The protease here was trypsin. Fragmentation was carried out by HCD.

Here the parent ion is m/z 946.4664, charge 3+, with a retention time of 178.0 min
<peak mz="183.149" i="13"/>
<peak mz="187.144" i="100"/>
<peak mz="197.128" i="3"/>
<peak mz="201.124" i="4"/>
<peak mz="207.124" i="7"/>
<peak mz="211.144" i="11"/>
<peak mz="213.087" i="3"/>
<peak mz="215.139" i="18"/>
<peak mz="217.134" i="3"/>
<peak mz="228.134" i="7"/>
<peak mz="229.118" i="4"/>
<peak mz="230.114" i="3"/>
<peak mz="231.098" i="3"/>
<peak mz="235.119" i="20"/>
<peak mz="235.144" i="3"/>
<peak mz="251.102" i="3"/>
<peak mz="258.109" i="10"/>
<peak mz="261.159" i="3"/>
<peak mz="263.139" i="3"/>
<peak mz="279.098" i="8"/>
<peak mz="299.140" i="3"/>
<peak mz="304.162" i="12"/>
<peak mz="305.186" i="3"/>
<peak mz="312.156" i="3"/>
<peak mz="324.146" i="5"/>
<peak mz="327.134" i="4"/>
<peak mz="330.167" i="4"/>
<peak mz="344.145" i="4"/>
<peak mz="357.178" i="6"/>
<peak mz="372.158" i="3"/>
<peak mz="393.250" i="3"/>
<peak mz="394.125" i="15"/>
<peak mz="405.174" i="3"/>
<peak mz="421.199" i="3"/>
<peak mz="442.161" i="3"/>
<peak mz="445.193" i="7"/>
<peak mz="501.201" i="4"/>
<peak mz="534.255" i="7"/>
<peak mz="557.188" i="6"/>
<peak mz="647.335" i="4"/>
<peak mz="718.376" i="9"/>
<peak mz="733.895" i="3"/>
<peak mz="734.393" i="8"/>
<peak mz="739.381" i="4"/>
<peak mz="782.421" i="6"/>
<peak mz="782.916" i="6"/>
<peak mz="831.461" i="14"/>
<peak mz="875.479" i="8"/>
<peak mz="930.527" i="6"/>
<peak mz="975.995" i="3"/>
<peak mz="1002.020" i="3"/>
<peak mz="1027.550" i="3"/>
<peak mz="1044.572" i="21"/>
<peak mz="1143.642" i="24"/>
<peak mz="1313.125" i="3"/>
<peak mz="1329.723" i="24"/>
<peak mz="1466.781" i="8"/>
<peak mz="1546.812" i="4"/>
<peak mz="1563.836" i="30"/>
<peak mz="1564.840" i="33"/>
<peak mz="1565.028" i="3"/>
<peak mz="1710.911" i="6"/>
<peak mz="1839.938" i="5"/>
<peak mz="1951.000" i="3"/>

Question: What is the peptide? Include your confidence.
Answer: TIDDYYVQEFPHWVNVLAITEER
P(correct): 0.99
Runners-up: nothing close

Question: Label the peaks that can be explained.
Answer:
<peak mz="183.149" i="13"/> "?"
<peak mz="187.144" i="100"/> "a(2)"
<peak mz="197.128" i="3"/> "b(2)-H2O"
<peak mz="201.124" i="4"/> "ID-CO internal"
<peak mz="207.124" i="7"/> "PH-CO internal"
<peak mz="211.144" i="11"/> "?"
<peak mz="213.087" i="3"/> "TE-H2O internal"
<peak mz="215.139" i="18"/> "b(2)"
<peak mz="217.134" i="3"/> "?"
<peak mz="228.134" i="7"/> "VQ internal"
<peak mz="229.118" i="4"/> "ID internal"
<peak mz="230.114" i="3"/> "QE-CO internal"
<peak mz="231.098" i="3"/> "TE internal"
<peak mz="235.119" i="20"/> "PH internal"
<peak mz="235.144" i="3"/> "YV-CO internal"
<peak mz="251.102" i="3"/> "DY-CO internal"
<peak mz="258.109" i="10"/> "QE internal"
<peak mz="261.159" i="3"/> "?"
<peak mz="263.139" i="3"/> "YV internal"
<peak mz="279.098" i="8"/> "DY internal"
<peak mz="299.140" i="3"/> "YY-CO internal"
<peak mz="304.162" i="12"/> "y(2)"
<peak mz="305.186" i="3"/> "?"
<peak mz="312.156" i="3"/> "b(3)-H2O"
<peak mz="324.146" i="5"/> "HW internal"
<peak mz="327.134" i="4"/> "YY internal"
<peak mz="330.167" i="4"/> "b(3)"
<peak mz="344.145" i="4"/> "IDD internal"
<peak mz="357.178" i="6"/> "VQE internal"
<peak mz="372.158" i="3"/> "?"
<peak mz="393.250" i="3"/> "?"
<peak mz="394.125" i="15"/> "DDY internal"
<peak mz="405.174" i="3"/> "?"
<peak mz="421.199" i="3"/> "PHW internal"
<peak mz="442.161" i="3"/> "DYY internal"
<peak mz="445.193" i="7"/> "b(4)"
<peak mz="501.201" i="4"/> "?"
<peak mz="534.255" i="7"/> "y(4)"
<peak mz="557.188" i="6"/> "DDYY internal"
<peak mz="647.335" i="4"/> "y(5)"
<peak mz="718.376" i="9"/> "y(6)"
<peak mz="733.895" i="3"/> "y(12)²⁺"
<peak mz="734.393" i="8"/> "?"
<peak mz="739.381" i="4"/> "?"
<peak mz="782.421" i="6"/> "y(13)²⁺"
<peak mz="782.916" i="6"/> "y(13)²⁺ isotope"
<peak mz="831.461" i="14"/> "y(7)"
<peak mz="875.479" i="8"/> "?"
<peak mz="930.527" i="6"/> "y(8)"
<peak mz="975.995" i="3"/> "y(16)-NH3²⁺"
<peak mz="1002.020" i="3"/> "?"
<peak mz="1027.550" i="3"/> "y(9)-NH3"
<peak mz="1044.572" i="21"/> "y(9)"
<peak mz="1143.642" i="24"/> "y(10)"
<peak mz="1313.125" i="3"/> "?"
<peak mz="1329.723" i="24"/> "y(11)"
<peak mz="1466.781" i="8"/> "y(12)"
<peak mz="1546.812" i="4"/> "y(13)-NH3"
<peak mz="1563.836" i="30"/> "y(13)"
<peak mz="1564.840" i="33"/> "y(13) isotope"
<peak mz="1565.028" i="3"/> "?"
<peak mz="1710.911" i="6"/> "y(14)"
<peak mz="1839.938" i="5"/> "y(15)"
<peak mz="1951.000" i="3"/> "?"

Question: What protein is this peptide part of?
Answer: GDP-mannose pyrophosphatase (CT1365, Q8KCP8), residues 40 to 62.

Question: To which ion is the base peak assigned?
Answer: m/z 187.144 is due to a(2), that is, the first 2 residues (TI), charge 1+, minus CO.